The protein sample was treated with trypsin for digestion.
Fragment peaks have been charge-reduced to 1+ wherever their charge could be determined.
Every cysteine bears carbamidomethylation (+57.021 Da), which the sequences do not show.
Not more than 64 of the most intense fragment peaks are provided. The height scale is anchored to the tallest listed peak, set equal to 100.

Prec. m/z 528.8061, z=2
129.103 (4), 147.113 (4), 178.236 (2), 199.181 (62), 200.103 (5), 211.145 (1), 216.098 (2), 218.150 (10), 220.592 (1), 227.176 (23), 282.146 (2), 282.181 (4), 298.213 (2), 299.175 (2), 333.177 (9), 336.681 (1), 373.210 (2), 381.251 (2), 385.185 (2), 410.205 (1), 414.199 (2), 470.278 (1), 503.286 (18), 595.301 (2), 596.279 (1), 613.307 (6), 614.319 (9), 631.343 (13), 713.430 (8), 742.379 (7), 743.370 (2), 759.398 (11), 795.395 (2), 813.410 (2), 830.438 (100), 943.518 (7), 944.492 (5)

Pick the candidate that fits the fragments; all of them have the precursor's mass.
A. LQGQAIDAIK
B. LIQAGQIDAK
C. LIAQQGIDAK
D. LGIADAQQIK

Option C. b and y ion matches: 3 for A, 7 for B, 10 for C and 2 for D.

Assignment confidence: confident
Marked peaks: 129.10 (y1-H2O), 147.11 (y1), 199.18 (a2), 200.10 (AQ internal), 218.15 (y2), 227.18 (b2), 298.21 (b3), 333.18 (y3), 385.19 (AQQG internal), 414.20 (QGID internal), 503.29 (y5), 614.32 (y6-NH3), 631.34 (y6), 742.38 (y7-NH3), 759.40 (y7), 813.41 (y8-NH3), 830.44 (y8), 943.52 (y9)